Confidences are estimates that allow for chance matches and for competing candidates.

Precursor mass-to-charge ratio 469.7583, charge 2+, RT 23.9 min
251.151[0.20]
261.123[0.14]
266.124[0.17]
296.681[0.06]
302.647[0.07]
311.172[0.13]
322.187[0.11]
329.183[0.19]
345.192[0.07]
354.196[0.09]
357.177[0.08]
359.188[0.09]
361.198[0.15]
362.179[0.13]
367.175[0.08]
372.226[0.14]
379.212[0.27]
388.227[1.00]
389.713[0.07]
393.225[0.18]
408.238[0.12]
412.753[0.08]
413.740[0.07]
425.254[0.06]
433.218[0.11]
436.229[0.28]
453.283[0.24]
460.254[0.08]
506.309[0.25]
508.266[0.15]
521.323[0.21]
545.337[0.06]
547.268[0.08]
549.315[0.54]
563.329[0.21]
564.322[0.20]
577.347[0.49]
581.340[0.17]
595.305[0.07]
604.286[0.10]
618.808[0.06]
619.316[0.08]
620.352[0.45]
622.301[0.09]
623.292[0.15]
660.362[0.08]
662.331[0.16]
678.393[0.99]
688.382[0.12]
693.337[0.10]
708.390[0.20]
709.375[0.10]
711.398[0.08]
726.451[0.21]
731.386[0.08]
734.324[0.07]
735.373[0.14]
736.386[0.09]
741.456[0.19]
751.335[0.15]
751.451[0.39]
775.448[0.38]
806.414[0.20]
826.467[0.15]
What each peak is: 322.187 y2 +FR; 393.225 y3 +A; 506.309 y4 +L; 577.347 y5 +A; 678.393 y6 +T; 775.448 y7 +P; 388.227 y7^2+; 261.123 b2 +YP
ID: YPTALAFR
Chance of being right: 99%
Formula: C45H67N11O11; Precursor mass error: -0.1 ppm; Precursor neutral mass: 937.502 Da; Order not fixed by the main ion series: F7-R8

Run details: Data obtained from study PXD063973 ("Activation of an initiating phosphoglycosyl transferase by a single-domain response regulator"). Taxonomy: Myxococcus xanthus DK 1622. The digest was prepared with trypsin. Peptides were fragmented with HCD and the spectra were recorded on Orbitrap Exploris 480.